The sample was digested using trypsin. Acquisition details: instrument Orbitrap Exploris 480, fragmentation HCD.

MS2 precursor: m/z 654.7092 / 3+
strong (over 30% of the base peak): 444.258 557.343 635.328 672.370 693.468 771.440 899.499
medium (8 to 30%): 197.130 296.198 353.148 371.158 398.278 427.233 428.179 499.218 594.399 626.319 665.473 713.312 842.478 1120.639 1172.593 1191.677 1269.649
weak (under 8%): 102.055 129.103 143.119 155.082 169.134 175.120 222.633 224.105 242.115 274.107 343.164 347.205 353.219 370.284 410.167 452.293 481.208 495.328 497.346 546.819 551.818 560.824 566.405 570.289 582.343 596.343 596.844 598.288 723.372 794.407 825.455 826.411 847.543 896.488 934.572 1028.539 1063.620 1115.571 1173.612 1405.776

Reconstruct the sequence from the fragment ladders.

Precursor at m/z 654.7092 and 3+, hence neutral mass 1961.106 Da.

y ions read from the C-terminal end; the starting point is water plus a proton (19.018):
y1 175.120: +156.102 = R
y3 347.205: +172.085 = a gap, perhaps A + T
y4 444.258: +97.053 = P
y5 557.343: +113.085 = L/I
y6 672.370: +115.027 = D
y7 771.440: +99.070 = V
y8 842.478: +71.038 = A
y9 899.499: +57.021 = G
y10 1028.539: +129.040 = E
y11 1115.571: +87.032 = S
y12 1172.593: +57.022 = G
y13 1269.649: +97.056 = P
From the last y ion to the intact peptide (MH+): 692.46 = a gap, not read here

Reading the b ions from the N-terminus, with a proton (1.007) as the start:
b? 398.278: +397.271 = a gap, not read here
b? 495.328: +97.050 = P
b? 594.399: +99.071 = V
b? 693.468: +99.069 = V
b? 847.543: +154.075 = a gap, perhaps G + P
b? 934.572: +87.029 = S
b? 1063.620: +129.048 = E
b? 1120.639: +57.019 = G
b? 1191.677: +71.038 = A
b? 1405.776: +214.099 = a gap, perhaps D + V

That gives [gap 397.271]PVVPGSEGAVDLP[gap 172.085]R; these steps do not settle the rest. I and L are not distinguished.

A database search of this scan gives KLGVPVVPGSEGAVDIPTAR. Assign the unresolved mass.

397.271 Da is KLGV, whose residues add up to 397.269.
172.085 Da is TA, whose residues add up to 172.085.
The whole peptide comes to 1961.095 Da, against 1961.106 measured.

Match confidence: high, 99%
Assigned peaks:
| m/z | ion |
|---|---|
| 102.06 | imm. E |
| 155.08 | int. PG |
| 169.13 | int. VP-CO |
| 175.12 | y1+ |
| 197.13 | int. VP |
| 222.63 | y4++ |
| 224.11 | int. PGS-H2O |
| 242.12 | int. PGS |
| 274.11 | int. GSE |
| 296.20 | int. VPV |
| 343.16 | int. GAVD |
| 347.21 | y3+ |
| 353.22 | int. GVPV |
| 370.28 | a4+ |
| 371.16 | int. PGSE |
| 398.28 | b4+ |
| 427.23 | y4-NH3+ |
| 428.18 | int. PGSEG |
| 444.26 | y4+ |
| 495.33 | b5+ |
| 499.22 | int. PGSEGA |
| 551.82 | b12-H2O++ |
| 557.34 | y5+ |
| 560.82 | b12++ |
| 566.41 | a6+ |
| 594.40 | b6+ |
| 596.34 | b13++ |
| 596.84 | b13++ M+1 |
| 626.32 | y13-H2O++ |
| 635.33 | y13++ |
| 665.47 | a7+ |
| 672.37 | y6+ |
| 693.47 | b7+ |
| 771.44 | y7+ |
| 825.46 | y8-NH3+ |
| 842.48 | y8+ |
| 847.54 | b9+ |
| 899.50 | y9+ |
| 934.57 | b10+ |
| 1028.54 | y10+ |
| 1063.62 | b11+ |
| 1115.57 | y11+ |
| 1120.64 | b12+ |
| 1172.59 | y12+ |
| 1191.68 | b13+ |
| 1269.65 | y13+ |
| 1405.78 | b15+ |